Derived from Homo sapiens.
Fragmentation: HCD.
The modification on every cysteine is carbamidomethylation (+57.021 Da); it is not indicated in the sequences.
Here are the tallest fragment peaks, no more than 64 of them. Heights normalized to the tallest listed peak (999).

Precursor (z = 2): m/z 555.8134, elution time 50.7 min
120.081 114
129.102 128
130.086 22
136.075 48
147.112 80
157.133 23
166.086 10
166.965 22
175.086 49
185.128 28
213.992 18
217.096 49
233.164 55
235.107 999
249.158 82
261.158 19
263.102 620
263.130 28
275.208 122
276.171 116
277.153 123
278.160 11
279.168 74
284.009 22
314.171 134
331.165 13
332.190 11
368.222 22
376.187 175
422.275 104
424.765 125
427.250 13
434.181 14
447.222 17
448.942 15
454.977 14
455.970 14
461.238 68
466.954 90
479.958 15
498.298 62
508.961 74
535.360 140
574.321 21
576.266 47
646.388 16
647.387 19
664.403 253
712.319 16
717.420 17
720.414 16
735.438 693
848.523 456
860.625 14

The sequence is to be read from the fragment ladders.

In neutral form, the 2+ precursor at m/z 555.8134 has a mass of 1109.612 Da.

In the y series, reading runs from the C-terminus and begins at water plus a proton (19.018):
y1 147.112: +128.094 = K
y2 275.208: +128.096 = K
y3 422.275: +147.067 = F
y4 535.360: +113.085 = L/I
y5 664.403: +129.043 = E
y6 735.438: +71.035 = A
y7 848.523: +113.085 = L/I
Intact peptide (MH+) less the final y ion: 262.10 = possibly D + F, or M + M (order not shown)

The b ladder begins at 1.007 (a proton) and is read from the N-terminus:
b2 263.102: +262.095 = possibly D + F, or M + M (order not shown)
b3 376.187: +113.085 = L/I
b4 447.222: +71.035 = A
b5 576.266: +129.044 = E

The steps fix (262.095 Da)LAELFKK, where a mass stands for residues that they leave open. I and L are not distinguished.

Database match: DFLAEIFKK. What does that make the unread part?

DF weighs 262.095, for the gap of 262.095.
The peptide's calculated mass is 1109.612 Da.

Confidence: 0.99
Labelled peaks:
120.081 imm F
129.102 y1-18
130.086 y1-17
147.112 y1
157.133 int LA-28
185.128 int LA
233.164 int FL-28
235.107 a2
261.158 int FL
263.102 b2
275.208 y2
276.171 int FK
314.171 int LAE
368.222 y6(2+)
376.187 b3
422.275 y3
424.765 y7(2+)
447.222 b4
461.238 int FLAE
498.298 y8(2+)
535.360 y4
576.266 b5
646.388 y5-18
664.403 y5
735.438 y6
848.523 y7